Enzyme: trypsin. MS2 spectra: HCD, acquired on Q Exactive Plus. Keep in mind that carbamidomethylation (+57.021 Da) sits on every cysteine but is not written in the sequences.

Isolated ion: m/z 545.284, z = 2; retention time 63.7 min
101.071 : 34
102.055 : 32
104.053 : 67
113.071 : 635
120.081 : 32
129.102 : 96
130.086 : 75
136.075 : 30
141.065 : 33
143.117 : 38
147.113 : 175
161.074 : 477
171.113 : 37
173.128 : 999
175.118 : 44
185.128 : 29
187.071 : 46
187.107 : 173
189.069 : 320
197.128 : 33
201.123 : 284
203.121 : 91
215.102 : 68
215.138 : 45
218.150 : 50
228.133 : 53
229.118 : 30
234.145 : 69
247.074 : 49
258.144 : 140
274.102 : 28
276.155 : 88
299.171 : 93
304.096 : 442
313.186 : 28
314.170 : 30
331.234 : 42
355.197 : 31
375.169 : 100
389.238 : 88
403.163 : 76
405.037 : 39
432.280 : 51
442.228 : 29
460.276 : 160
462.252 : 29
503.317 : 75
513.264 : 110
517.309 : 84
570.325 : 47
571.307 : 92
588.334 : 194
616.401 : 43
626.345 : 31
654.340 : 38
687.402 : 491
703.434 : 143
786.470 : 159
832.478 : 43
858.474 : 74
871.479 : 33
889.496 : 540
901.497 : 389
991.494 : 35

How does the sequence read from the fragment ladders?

Precursor neutral mass is 1088.553 Da (m/z 545.284, charge state 2+).

y ladder (C-terminus first), start = water + proton (19.018):
y1 147.113: +128.095 = K
y2 276.155: +129.042 = E
y3 389.238: +113.083 = L/I
y4 460.276: +71.038 = A
y5 588.334: +128.058 = Q
y6 687.402: +99.068 = V
y7 786.470: +99.068 = V
y8 901.497: +115.027 = D
From the final y ion to the full peptide (MH+): 188.06 = a gap consistent with G + M, or S + T

Beginning at a proton (1.007), read the b ions from the N-terminus:
b2 189.069: +188.062 = a gap consistent with G + M, or S + T
b3 304.096: +115.027 = D
b4 403.163: +99.067 = V

From these steps alone: [188.062 Da]DVVQALEK. Leu and Ile weigh the same, so both are written L.

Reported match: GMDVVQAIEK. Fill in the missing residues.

GM accounts for the 188.062 gap (calc. 188.062).
The peptide's calculated mass is 1088.554 Da.

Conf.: near certain
Ions assigned: y(1) = 147.11, y(2) = 276.16, y(3) = 389.24, y(4) = 460.28, y(5) = 588.33, y(6) = 687.40, y(7) = 786.47, y(8) = 901.50, b(2) = 189.07, b(3) = 304.10, b(4) = 403.16, y(1)-H2O = 129.10, y(1)-NH3 = 130.09, y(2)-H2O = 258.14, y(5)-H2O = 570.33, y(5)-NH3 = 571.31, a(2) = 161.07, a(4) = 375.17, internal-AI = 185.13, internal-DV-CO = 187.11, internal-DV = 215.10, internal-VQ = 228.13, internal-MD = 247.07, internal-VQA = 299.17, internal-QAI = 313.19, internal-DVV = 314.17, internal-DVVQ = 442.23, immonium Q = 101.07, immonium E = 102.06, immonium M = 104.05